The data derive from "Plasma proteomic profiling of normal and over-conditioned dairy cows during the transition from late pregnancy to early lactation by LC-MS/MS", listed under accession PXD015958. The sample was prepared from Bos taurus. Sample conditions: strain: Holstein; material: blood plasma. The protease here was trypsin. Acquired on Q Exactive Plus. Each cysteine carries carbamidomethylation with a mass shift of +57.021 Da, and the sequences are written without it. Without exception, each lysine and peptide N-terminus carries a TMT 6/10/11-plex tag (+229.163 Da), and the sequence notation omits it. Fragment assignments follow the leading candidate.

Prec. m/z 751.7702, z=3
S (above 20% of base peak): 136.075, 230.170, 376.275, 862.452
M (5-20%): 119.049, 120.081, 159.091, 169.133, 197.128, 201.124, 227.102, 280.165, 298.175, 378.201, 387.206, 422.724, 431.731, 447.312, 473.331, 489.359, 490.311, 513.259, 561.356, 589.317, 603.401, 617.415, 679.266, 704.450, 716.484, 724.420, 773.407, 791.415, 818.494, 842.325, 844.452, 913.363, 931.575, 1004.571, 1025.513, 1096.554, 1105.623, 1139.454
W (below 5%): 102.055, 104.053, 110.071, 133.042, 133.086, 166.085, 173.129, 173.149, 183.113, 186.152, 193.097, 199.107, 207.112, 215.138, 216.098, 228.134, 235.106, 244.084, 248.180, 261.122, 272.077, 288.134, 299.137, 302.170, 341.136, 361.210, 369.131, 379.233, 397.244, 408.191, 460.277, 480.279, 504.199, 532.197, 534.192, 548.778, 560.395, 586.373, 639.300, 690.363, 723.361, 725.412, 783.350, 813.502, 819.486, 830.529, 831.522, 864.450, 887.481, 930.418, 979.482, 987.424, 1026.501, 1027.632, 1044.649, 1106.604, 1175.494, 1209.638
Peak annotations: 102.06 [imm(E)], 104.05 [imm(M)], 136.08 [imm(Y)], 197.13 [LT-H2O internal], 207.11 [AY-CO internal], 215.14 [LT internal], 216.10 [TN internal], 228.13 [NL internal], 230.17 [intact tag], 235.11 [AY internal], 361.21 [b(1)], 376.28 [y(1)], 460.28 [b(2)], 489.36 [y(2)], 586.37 [y(3)-NH3], 589.32 [b(3)], 603.40 [y(3)], 690.36 [b(4)], 716.48 [y(4)], 773.41 [b(5)-H2O], 791.42 [b(5)], 813.50 [y(5)-NH3], 830.53 [y(5)], 862.45 [b(6)], 931.58 [y(6)], 1025.51 [b(7)], 1027.63 [y(7)-NH3], 1044.65 [y(7)], 1096.55 [b(8)], 1209.64 [b(9)]
Top hit: MVETTAYALLTNLNLK, probability 99%
PTMs: only the fixed ones
Elemental formula: C96[13C]8H175N21[15N]2O29S
Mass error: +1.4 ppm
Neutral mass: 2252.289 Da